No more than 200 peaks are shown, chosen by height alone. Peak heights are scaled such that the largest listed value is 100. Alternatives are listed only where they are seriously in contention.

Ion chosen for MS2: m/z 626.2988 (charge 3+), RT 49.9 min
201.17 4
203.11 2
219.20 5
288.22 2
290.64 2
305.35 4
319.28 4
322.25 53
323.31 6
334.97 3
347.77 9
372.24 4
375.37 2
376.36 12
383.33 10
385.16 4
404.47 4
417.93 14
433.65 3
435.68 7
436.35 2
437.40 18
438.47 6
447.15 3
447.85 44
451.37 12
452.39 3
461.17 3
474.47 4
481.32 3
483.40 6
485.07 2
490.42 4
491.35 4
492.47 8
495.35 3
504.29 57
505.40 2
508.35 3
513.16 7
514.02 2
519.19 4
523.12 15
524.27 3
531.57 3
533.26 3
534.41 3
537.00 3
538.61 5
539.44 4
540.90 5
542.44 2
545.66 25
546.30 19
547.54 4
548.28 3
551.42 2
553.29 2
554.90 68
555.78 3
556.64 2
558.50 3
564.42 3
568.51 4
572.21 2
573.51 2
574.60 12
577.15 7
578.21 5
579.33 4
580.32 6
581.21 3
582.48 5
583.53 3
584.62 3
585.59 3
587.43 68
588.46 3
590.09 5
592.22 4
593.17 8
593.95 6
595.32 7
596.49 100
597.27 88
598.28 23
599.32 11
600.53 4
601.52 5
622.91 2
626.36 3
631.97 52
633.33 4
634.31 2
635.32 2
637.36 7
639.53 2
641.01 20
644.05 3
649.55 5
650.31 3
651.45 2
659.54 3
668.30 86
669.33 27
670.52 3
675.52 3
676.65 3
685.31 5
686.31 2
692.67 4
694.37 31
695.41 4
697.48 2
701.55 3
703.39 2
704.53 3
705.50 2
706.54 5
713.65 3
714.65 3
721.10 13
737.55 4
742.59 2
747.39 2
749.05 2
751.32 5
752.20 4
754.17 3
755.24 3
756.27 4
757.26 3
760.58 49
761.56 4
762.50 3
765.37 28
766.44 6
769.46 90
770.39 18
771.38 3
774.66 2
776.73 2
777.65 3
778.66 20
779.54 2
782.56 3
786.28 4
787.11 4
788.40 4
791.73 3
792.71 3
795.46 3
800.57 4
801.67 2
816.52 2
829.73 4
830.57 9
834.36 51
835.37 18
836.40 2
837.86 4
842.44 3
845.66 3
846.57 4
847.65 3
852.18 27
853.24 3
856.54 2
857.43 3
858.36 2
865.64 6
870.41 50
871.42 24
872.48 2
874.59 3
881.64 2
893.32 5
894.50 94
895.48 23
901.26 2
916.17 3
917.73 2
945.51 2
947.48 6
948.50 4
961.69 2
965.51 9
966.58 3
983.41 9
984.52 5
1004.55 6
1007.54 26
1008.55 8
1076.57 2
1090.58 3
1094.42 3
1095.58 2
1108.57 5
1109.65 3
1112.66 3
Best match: [iTRAQ8plex]-AM[Oxidation]GGGAELTTAC[Carbamidomethyl]DFR
Probability correct: 0.99
Runners-up: none in contention
PTMs: an iTRAQ 8-plex tag on the N-terminus, oxidation on M2 and carbamidomethylation on C12; Elemental formula: C70[13C]7H125N22[15N]O27S2; Calculated monoisotopic mass: 1875.8762 Da; Precursor error: -0.9 ppm; Explained intensity: 57%; Backbone bonds with an ion: 12 of 14; Protein match: Ethylmalonyl-CoA decarboxylase (Echdc1, Q6AYG5); Position in protein: 150-164; Precursor neutral mass: 1875.875 Da; Termini: one end was not made by the enzyme; Order not shown by the fragments: M2-G4
Ion assignments: 322.25 y2, 597.27 y4, 668.30 y5, 870.41 y7, 983.41 y8, 492.47 y8++, 376.36 b1, 637.36 b4, 694.37 b5, 347.77 b5++, 765.37 b6, 383.33 b6++, 894.50 b7, 447.85 b7++, 1007.54 b8, 504.29 b8++, 1108.57 b9, 554.90 b9++, 641.01 b11++, 721.10 b12++, 778.66 b13++, 852.18 b14++, 965.51 y8-H2O, 596.49 b10-H2O++, 631.97 b11-H2O++, 769.46 y6 or b13-H2O++, 598.28 y4 13C, 669.33 y5 13C, 695.41 b5 13C, 766.44 b6 13C, 871.42 y7 13C, 895.48 b7 13C, 966.58 y8-H2O 13C, 984.52 y8 13C, 1008.55 b8 13C, 1109.65 b9 13C

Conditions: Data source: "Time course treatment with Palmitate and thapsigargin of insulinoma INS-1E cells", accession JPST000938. The sample was sourced from Rattus rattus. The sample: material: INS-1E insulinoma cells; strain: INS-1E. Protease for the digest: trypsin. MS2 spectra: CID, acquired on LTQ Orbitrap Velos. Fragment tolerance: 0.5 m/z.